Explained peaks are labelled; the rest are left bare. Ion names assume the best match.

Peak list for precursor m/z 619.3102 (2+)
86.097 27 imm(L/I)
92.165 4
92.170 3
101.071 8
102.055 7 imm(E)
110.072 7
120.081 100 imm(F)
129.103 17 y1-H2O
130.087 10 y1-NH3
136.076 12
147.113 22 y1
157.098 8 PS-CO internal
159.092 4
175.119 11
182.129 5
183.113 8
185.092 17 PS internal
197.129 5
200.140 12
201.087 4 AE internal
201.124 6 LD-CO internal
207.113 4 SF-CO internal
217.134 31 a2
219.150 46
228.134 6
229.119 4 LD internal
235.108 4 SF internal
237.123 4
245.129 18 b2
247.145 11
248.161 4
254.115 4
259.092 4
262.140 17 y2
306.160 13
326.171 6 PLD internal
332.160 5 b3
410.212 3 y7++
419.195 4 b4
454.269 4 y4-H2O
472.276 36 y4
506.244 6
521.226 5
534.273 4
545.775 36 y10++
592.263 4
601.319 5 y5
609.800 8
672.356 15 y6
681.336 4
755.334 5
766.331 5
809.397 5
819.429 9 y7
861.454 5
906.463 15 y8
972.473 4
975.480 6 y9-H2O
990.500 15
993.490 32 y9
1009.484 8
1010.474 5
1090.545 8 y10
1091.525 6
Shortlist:
  FPSSFAEPLDK (0.99)
Modifications: none; Precursor mass error: +2.6 ppm; Bond coverage: 9 of 10; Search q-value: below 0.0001; Protein match: Microtubule-associated protein 2 (Map2, P20357); Species: Mus musculus

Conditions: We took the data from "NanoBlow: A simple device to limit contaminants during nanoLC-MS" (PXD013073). The sample derives from Mus musculus. Sample conditions: material: brain tryptic digest; dose: 100 ng peptide injected. Enzyme: trypsin. Instrument: Q Exactive; fragmentation: HCD.